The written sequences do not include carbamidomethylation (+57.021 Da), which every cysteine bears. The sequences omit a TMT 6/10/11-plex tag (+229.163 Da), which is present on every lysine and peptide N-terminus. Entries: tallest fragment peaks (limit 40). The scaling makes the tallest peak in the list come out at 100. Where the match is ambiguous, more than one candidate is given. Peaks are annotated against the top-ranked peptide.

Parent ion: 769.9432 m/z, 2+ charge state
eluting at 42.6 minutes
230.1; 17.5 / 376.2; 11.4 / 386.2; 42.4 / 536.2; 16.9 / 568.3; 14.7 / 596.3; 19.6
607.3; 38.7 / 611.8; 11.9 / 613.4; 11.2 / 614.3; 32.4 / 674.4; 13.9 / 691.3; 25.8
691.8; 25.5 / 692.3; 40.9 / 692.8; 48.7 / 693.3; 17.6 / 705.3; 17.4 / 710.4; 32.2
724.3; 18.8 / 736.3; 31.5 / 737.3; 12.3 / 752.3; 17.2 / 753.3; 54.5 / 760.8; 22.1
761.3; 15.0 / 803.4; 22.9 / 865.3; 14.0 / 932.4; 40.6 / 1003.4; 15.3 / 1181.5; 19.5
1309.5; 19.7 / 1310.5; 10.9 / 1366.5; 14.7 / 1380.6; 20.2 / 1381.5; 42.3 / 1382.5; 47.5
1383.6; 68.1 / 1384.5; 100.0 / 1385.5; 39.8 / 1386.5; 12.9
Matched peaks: 376.2 -> y1, 536.2 -> y2, 607.3 -> y3, 736.3 -> y4, 865.3 -> y5, 611.8 -> y6++, 674.4 -> b2, 803.4 -> b3, 932.4 -> b4, 1003.4 -> b5, 760.8 -> prec-H2O++, 737.3 -> y4 isotope
Rank 1: SKEEACK
Est. probability: 99%
Modifications: only the fixed ones
Formula: C57[13C]12H118N13[15N]3O20S
Precursor mass error: -1.6 ppm
Share of listed intensity explained: 23%
From protein: Trifunctional purine biosynthetic protein adenosine-3 (GART, P22102)
Protein positions: 163-169
Protein's organism: Homo sapiens
Stretches of unproven order: none

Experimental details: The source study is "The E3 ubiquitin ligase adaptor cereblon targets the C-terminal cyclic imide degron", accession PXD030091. Organisms in this study: Homo sapiens and Bos taurus. Experimental condition: strain: MM.1S; material: cells. Peptides were generated by digestion with trypsin. How were the spectra acquired? On Orbitrap Fusion Lumos, using CID. Fragment masses are of low resolution, good to about 0.5 m/z.